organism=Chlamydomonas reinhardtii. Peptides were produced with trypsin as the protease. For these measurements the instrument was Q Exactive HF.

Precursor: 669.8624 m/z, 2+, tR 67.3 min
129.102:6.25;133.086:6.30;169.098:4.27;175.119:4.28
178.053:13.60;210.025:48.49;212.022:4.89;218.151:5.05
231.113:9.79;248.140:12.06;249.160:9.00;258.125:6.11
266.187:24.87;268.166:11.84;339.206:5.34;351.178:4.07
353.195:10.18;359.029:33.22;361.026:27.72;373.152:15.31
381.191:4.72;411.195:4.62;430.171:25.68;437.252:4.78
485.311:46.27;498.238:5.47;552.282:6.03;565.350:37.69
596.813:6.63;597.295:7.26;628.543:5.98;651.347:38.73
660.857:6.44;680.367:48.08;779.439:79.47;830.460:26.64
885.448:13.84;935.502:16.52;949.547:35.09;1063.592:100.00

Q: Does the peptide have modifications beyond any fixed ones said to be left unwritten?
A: No, nothing to report.

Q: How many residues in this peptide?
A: It has 11 residues.

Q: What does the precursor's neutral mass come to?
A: In daltons, 1337.710, from (m/z − 1.00728) × 2.

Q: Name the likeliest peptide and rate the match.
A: {"QFNGLVDVYRK": "99%"}

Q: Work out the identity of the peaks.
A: 129.102 is y1-H2O, 248.140 is a2, 258.125 is b2-H2O, 373.152 is b3-NH3, 430.171 is b4-NH3, 565.350 is y4, 596.813 is b10^2, 660.857 is precursor-H2O^2, 680.367 is y5, 779.439 is y6, 949.547 is y8, 1063.592 is y9

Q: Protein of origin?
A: ADP,ATP carrier protein (ABT, P27080), residues 155 to 165.